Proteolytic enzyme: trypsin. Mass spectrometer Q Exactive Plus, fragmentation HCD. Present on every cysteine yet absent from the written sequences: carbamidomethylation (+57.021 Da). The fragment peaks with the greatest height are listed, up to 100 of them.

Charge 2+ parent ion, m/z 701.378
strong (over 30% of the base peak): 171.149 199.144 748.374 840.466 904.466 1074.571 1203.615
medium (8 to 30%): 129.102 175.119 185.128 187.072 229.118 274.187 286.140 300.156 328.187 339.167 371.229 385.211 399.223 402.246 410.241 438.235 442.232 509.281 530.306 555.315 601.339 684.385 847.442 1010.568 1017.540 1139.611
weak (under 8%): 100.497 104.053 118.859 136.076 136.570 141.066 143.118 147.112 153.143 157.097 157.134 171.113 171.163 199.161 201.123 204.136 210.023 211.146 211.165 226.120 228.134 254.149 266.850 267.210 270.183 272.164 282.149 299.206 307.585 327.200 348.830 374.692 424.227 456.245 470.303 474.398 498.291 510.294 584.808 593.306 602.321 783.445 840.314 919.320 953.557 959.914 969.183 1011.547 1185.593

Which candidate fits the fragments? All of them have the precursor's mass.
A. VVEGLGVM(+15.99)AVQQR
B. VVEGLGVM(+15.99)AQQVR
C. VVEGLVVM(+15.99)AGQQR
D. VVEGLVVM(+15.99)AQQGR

Chosen: B (VVEGLGVM(+15.99)AQQVR).

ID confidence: very high, 99%
Assigned peaks: 904.466: y8, 171.149: a2, 199.144: b2, 840.466: y8-CH4SO, 748.374: y6, 1074.571: y10, 1203.615: y11, 175.119: y1, 601.339: y5, 1139.611: y11-CH4SO, 1010.568: y10-CH4SO, 399.223: int VEGL, 847.442: y7, 129.102: int GV-CO, 402.246: y3, 286.140: int VEG, 385.211: b4, 555.315: b6, 187.072: int EG, 530.306: y4, 328.187: b3, 300.156: int EGL, 509.281: y9^2+, 274.187: y2, 229.118: int VE, 1017.540: y9, 783.445: y7-CH4SO, 602.321: y11^2+, 1185.593: y11-H2O, 424.227: y7^2+, 270.183: int LGV, 953.557: y9-CH4SO, 201.123: int VE-CO, 157.097: int GV, 228.134: int QV, 327.200: int GLGV, 104.053: immonium M, 143.118: int GL-CO, 593.306: y11-H2O^2+, 498.291: b5, 171.113: int GL, 374.692: y6^2+